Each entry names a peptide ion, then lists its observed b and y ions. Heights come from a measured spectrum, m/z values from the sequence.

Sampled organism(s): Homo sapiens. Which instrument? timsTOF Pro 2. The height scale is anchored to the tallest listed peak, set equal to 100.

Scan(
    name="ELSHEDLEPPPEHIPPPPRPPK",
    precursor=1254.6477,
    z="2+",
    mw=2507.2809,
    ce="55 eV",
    x=[596.267,711.294,824.378,885.531,953.421,998.615,1050.474,1458.822,1555.874],
    intensity=[100,66,37,57,30,54,66,51,54],
    ann=["b5","b6","b7","y8","b8","y9","b9","y13","y14"]
)

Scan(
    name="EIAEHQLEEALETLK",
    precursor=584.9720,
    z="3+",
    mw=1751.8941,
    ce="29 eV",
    x=[361.245,490.287,580.273,603.371,655.851,674.408,708.331,803.451,812.433,821.415,932.494],
    intensity=[45,18,7,56,100,34,44,32,53,31,31],
    ann=["y3","y4","b5","y5","y11²⁺","y6","b6","y7","y14²⁺","b7","y8"]
)

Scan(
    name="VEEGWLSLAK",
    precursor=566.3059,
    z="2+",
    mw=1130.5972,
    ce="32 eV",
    x=[331.234,418.266,531.350,717.429,774.451,903.493,1032.536],
    intensity=[100,80,73,99,45,77,34],
    ann=["y3","y4","y5","y6","y7","y8","y9"]
)